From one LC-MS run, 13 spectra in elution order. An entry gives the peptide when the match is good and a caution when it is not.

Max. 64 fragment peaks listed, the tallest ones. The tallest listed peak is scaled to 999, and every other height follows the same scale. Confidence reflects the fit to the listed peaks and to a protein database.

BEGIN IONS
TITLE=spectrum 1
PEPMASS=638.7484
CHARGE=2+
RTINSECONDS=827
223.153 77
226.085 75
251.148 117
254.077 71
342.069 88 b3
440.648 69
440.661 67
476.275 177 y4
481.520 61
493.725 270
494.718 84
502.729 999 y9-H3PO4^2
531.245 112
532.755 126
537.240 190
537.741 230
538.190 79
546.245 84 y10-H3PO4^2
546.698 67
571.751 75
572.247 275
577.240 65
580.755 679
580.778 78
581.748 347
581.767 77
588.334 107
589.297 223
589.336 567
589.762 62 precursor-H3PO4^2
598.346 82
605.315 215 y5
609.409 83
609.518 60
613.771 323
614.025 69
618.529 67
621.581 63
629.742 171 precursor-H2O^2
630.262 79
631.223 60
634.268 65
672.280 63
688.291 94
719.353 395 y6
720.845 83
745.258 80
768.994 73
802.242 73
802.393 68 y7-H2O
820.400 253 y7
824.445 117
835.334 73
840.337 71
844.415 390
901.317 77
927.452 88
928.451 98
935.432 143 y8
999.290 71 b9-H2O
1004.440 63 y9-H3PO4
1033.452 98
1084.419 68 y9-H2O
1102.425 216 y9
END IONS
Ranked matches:
- SSS[+79.9663]DTNESEIK (prob. 0.98)
Bond coverage: 6 of 10
Protein: Ribonucleoside-diphosphate reductase subunit M2 B (RRM2B, Q7LG56)

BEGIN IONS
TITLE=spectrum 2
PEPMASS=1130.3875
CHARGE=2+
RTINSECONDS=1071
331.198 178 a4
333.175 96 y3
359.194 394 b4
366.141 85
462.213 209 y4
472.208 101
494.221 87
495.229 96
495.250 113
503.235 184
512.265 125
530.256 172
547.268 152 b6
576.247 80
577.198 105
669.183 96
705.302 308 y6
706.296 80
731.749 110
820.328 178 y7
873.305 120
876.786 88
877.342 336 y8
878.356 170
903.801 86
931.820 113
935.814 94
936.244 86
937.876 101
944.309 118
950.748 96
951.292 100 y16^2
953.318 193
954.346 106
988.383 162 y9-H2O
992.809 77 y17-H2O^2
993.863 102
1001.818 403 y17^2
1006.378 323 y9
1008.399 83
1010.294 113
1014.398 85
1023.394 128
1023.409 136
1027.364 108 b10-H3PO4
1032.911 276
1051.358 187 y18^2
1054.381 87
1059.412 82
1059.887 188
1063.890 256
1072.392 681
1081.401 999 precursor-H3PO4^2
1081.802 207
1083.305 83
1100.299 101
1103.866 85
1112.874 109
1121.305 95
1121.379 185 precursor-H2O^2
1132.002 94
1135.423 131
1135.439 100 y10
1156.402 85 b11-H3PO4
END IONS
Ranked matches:
- TGVTSTS[+79.9663]DS[+79.9663]EEEGDDQEGEK (prob. 0.55)
- TGVTST[+79.9663]SDS[+79.9663]EEEGDDQEGEK (prob. 0.10)
- TGVTS[+79.9663]TSDS[+79.9663]EEEGDDQEGEK (prob. 0.10)
- TGVTST[+79.9663]S[+79.9663]DSEEEGDDQEGEK (prob. 0.05)
Protein: PC4 and SFRS1-interacting protein (PSIP1, O75475)

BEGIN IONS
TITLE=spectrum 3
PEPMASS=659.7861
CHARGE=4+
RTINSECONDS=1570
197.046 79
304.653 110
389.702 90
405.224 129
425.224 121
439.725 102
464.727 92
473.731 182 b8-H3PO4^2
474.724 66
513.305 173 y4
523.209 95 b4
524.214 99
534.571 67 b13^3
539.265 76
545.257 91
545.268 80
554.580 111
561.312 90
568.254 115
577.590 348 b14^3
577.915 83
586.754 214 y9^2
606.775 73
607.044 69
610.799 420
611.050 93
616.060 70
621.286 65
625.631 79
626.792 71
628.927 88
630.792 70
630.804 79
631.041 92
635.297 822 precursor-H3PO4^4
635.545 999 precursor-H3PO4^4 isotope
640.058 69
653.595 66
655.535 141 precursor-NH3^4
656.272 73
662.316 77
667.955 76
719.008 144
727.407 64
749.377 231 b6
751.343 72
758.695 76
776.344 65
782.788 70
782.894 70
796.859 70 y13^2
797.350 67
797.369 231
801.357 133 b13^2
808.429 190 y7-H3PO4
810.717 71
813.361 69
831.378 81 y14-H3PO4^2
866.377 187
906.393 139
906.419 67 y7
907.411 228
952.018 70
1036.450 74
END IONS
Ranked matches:
- [-17.0265]-QHHHLLQS[+79.9663]PVSHHEPES[+79.9663]PQLR (prob. 0.90)
Bond coverage: 7 of 20
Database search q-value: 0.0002
Protein: Brefeldin A-inhibited guanine nucleotide-exchange protein 1 (ARFGEF1, Q9Y6D6)

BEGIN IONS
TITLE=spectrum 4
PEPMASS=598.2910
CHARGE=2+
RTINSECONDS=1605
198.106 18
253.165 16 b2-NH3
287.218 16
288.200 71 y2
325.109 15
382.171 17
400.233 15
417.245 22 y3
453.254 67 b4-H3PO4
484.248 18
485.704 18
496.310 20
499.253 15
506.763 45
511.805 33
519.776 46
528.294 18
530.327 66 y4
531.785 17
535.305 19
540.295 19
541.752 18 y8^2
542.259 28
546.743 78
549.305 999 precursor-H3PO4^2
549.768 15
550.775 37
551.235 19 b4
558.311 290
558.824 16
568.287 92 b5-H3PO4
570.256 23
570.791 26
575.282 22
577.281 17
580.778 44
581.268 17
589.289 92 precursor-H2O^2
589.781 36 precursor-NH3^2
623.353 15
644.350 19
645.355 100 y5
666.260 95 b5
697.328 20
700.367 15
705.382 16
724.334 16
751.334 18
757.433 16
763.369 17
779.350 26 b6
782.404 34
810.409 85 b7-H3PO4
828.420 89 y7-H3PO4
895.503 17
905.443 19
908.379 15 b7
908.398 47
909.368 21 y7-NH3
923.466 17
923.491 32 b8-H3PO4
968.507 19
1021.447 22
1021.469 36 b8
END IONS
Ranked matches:
- LRNS[+79.9663]DIELR (prob. 0.99)
Bond coverage: 6 of 8
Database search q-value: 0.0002

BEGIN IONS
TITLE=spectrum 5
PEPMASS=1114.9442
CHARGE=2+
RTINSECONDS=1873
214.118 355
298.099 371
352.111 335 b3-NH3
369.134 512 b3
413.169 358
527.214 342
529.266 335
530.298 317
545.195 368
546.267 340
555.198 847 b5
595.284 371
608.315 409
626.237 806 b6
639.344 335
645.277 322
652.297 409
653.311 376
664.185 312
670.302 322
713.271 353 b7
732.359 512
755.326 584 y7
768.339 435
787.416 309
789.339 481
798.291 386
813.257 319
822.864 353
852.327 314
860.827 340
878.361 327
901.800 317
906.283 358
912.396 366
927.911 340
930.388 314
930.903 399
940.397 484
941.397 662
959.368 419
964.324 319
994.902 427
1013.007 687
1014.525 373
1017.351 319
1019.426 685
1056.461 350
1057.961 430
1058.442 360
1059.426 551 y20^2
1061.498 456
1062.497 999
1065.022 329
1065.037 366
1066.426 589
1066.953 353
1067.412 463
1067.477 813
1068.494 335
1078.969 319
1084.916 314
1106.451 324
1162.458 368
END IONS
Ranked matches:
- [-17.0265]-QQEGEASSQDMTAQVTS[+79.9663]PSGK (prob. 0.70)
- [-17.0265]-QQEGEASSQDMTAQVTSPS[+79.9663]GK (prob. 0.10)
Protein: Filamin-C (FLNC, Q14315)

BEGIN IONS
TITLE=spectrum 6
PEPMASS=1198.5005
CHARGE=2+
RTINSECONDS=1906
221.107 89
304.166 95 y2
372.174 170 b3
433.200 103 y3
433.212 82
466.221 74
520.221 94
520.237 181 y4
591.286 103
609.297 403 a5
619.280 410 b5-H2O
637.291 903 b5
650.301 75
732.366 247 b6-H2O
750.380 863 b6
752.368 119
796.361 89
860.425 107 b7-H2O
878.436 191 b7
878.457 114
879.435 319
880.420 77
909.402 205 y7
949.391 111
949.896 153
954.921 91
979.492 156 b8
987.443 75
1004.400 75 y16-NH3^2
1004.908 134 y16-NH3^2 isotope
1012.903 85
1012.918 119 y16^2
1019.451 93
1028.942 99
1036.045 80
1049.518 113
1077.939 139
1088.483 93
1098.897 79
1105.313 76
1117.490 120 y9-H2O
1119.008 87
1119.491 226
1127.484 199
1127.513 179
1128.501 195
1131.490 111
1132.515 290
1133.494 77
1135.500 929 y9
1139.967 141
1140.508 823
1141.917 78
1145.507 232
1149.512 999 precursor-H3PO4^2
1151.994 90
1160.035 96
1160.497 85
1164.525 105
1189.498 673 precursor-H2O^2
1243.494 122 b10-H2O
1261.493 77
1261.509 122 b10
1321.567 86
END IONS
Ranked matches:
- ELEQHIQTS[+79.9663]DPENFQSEER (prob. 0.65)
- ELEQHIQT[+79.9663]SDPENFQSEER (prob. 0.35)
Protein: Ubiquitin carboxyl-terminal hydrolase 47 (USP47, Q96K76)

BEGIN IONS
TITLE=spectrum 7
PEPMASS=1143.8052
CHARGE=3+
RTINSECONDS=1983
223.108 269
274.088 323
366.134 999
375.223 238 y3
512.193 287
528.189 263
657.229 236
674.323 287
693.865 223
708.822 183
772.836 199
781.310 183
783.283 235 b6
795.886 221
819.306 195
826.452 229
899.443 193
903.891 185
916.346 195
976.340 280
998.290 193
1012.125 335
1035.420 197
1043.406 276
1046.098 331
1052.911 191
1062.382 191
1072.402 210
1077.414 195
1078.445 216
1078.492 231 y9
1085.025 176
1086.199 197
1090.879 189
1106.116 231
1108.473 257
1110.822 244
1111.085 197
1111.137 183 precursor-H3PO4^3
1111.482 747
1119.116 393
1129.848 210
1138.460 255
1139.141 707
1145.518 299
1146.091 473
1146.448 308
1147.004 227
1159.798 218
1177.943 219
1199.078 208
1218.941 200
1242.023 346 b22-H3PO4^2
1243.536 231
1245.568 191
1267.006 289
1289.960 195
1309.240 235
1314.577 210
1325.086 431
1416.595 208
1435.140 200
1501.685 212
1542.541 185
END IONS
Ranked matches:
- KES[+79.9663]ETQC[+57.0215]QTENKYDSVSGEANDSSWNDIK (prob. 0.20)
- KESETQC[+57.0215]QTENKYDSVS[+79.9663]GEANDSSWNDIK (prob. 0.15)
- KESETQC[+57.0215]QTENKYDS[+79.9663]VSGEANDSSWNDIK (prob. 0.10)
- KESET[+79.9663]QC[+57.0215]QTENKYDSVSGEANDSSWNDIK (prob. 0.05)

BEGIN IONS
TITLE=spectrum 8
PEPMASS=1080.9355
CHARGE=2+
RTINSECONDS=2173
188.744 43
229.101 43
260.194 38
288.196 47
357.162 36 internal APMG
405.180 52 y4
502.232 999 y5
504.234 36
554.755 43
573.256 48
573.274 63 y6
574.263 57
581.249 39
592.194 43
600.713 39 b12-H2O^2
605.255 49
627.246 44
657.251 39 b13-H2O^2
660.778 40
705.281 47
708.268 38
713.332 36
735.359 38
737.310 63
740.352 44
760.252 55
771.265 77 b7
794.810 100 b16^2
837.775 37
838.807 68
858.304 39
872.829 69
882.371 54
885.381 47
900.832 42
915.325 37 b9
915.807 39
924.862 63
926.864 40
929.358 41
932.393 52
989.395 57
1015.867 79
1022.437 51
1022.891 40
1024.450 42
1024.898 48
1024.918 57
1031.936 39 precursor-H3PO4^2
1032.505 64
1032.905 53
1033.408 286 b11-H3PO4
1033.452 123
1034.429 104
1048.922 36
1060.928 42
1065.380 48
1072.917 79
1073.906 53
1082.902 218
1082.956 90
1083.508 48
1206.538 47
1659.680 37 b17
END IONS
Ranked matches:
- S[+79.9663]SRDSSAGSDTSLEGAAPMGPT (prob. 0.30)
- SSRDS[+79.9663]SAGSDTSLEGAAPMGPT (prob. 0.20)
- SSRDSS[+79.9663]AGSDTSLEGAAPMGPT (prob. 0.15)
- SS[+79.9663]RDSSAGSDTSLEGAAPMGPT (prob. 0.15)
Protein: NAD(+) hydrolase SARM1 (SARM1, Q6SZW1)

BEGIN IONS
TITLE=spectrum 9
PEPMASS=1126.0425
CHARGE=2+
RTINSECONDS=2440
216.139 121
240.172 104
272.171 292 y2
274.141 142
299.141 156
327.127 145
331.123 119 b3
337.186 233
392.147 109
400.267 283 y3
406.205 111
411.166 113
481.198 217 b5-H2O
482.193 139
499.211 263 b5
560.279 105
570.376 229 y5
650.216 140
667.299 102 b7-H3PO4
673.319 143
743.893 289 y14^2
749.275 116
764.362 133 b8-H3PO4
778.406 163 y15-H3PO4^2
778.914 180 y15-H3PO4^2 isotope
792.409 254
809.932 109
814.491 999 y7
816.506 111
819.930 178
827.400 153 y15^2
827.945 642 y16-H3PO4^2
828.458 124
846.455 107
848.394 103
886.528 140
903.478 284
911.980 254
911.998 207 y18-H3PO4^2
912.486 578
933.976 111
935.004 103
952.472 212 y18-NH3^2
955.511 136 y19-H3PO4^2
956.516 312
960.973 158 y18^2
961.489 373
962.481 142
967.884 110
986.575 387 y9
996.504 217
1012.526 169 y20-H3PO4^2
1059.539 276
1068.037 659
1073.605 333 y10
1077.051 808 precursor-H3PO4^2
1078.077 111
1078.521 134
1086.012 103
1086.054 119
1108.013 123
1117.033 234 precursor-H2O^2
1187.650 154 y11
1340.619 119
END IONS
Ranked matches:
- ENSPAVS[+79.9663]PTTNSTAPFGLKPR (prob. 0.98)
Bond coverage: 11 of 20
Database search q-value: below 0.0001
Protein: Leucine-rich repeat and calponin homology domain-containing protein 1 (LRCH1, Q9Y2L9)

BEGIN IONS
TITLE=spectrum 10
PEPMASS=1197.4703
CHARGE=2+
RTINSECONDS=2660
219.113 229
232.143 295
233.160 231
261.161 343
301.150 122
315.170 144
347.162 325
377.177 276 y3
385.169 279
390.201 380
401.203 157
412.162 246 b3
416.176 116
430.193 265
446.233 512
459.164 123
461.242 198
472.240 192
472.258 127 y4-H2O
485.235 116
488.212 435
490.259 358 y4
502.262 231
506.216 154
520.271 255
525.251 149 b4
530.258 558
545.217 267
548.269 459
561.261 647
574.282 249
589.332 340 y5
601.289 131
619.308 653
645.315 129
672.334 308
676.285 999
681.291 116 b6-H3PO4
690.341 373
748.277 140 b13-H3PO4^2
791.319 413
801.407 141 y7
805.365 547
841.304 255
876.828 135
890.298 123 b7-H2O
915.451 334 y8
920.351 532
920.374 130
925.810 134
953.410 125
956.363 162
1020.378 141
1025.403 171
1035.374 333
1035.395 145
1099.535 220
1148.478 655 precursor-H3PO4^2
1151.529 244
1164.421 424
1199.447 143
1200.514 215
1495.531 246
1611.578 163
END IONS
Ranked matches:
- [-17.0265]-QHYLS[+79.9663]SEDEPDDNPDVLDSR (prob. 0.60)
- [-17.0265]-QHYLSS[+79.9663]EDEPDDNPDVLDSR (prob. 0.30)
Protein: Biorientation of chromosomes in cell division protein 1-like 1 (BOD1L1, Q8NFC6)

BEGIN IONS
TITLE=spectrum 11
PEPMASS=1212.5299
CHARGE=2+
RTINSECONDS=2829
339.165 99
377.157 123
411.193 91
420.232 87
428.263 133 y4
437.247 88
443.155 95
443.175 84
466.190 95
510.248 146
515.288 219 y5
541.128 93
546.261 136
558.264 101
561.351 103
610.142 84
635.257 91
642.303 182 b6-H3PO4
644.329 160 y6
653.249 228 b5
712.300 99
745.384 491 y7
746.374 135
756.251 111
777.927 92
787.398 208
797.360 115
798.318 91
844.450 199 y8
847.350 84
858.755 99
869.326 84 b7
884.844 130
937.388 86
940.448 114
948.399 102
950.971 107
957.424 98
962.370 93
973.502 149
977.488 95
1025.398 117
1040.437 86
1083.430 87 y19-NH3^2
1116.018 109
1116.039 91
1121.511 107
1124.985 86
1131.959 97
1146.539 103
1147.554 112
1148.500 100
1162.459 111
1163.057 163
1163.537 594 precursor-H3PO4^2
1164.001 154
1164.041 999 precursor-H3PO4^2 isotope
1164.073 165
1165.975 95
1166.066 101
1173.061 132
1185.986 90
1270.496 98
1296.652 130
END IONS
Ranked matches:
- LKES[+79.9663]DSEFDSFSQVTESPVGR (prob. 0.45)
- LKESDS[+79.9663]EFDSFSQVTESPVGR (prob. 0.35)
- LKESDSEFDS[+79.9663]FSQVTESPVGR (prob. 0.05)
Protein: PAN2-PAN3 deadenylation complex catalytic subunit PAN2 (PAN2, Q504Q3)

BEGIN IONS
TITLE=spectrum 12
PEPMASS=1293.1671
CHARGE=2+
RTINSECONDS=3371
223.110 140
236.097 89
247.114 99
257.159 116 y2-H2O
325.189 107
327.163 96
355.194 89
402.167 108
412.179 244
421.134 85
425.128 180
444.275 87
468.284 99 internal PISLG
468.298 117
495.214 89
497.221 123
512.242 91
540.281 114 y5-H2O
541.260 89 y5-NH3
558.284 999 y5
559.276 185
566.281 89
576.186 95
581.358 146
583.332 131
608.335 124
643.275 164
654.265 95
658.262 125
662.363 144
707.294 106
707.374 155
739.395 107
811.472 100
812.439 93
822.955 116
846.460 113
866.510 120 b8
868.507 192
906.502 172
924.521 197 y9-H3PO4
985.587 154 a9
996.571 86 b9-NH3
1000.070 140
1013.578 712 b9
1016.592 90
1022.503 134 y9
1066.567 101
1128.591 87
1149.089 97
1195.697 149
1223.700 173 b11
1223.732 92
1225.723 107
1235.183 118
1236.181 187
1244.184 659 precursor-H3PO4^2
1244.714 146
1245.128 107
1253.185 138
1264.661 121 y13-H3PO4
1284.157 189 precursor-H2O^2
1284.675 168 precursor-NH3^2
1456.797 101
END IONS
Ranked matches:
- ERPISLGIFPLPAGDGLLT[+79.9663]PDAQK (prob. 0.60)

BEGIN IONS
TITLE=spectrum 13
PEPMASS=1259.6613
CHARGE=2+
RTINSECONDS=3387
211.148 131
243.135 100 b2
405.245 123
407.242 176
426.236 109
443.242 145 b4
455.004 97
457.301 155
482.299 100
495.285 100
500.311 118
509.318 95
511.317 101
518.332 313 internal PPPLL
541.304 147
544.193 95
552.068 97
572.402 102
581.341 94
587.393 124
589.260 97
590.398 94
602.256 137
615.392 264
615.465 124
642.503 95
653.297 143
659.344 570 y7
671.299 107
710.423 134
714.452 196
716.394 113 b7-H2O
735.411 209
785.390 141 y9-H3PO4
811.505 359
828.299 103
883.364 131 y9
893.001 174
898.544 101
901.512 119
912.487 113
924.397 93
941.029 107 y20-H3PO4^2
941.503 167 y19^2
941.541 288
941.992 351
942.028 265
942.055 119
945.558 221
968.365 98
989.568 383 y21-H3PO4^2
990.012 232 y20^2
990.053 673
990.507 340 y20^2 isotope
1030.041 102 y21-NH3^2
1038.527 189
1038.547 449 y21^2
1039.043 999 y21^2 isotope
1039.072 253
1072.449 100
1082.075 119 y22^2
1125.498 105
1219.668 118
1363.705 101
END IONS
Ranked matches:
- LELSPPPPLLPVPVVSGS[+79.9663]PVGSSGR (prob. 0.85)
Bond coverage: 7 of 24
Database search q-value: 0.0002
Protein: Isoform 2 of Solute carrier family 35 member B1 (SLC35B1, P78383-2)

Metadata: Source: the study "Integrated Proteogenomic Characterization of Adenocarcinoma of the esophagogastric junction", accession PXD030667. Sample organism: Homo sapiens. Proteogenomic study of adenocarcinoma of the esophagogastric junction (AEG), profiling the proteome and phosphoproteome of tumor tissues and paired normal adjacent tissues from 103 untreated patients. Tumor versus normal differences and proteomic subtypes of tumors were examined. Proteolysis was carried out with trypsin. For these measurements the instrument was autoflex.